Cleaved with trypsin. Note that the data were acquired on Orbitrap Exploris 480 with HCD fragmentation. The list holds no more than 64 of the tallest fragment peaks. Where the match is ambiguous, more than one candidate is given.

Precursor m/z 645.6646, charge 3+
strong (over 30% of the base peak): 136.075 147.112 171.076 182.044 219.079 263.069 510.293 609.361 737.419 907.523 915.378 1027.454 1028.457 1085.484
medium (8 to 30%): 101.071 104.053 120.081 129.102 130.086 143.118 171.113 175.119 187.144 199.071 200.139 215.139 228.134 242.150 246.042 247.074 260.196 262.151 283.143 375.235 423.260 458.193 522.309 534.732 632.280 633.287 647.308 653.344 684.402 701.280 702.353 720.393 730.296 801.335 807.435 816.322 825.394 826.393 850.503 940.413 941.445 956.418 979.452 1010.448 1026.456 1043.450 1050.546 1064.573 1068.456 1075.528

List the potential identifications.
VDDRDEANLGLQVSYIK
Conf.: 99%

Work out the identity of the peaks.
mz,ion
101.071,Q immonium
129.102,y1-H2O
130.086,y1-NH3
136.075,Y immonium
143.118,LG-CO internal
147.112,y1
171.113,LG internal
200.139,NL-CO internal
228.134,NL internal
242.150,LQ internal
260.196,y2
423.260,y3
458.193,b8²⁺
510.293,y4
534.732,b10-NH3²⁺
609.361,y5
720.393,y6-NH3
730.296,b6
737.419,y6
801.335,b7
850.503,y7
907.523,y8
915.378,b8
1010.448,b9-H2O
1028.457,b9
1068.456,b10-NH3
1085.484,b10

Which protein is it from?
DUF4136 domain-containing protein (DWX27_13710, A0A3E4KWV8, Bacteroides intestinalis), residues 90 to 106.

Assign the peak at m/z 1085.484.
The ion b10 gives the peak at m/z 1085.484; it corresponds to the first 10 residues (VDDRDEANLG), charge 1+.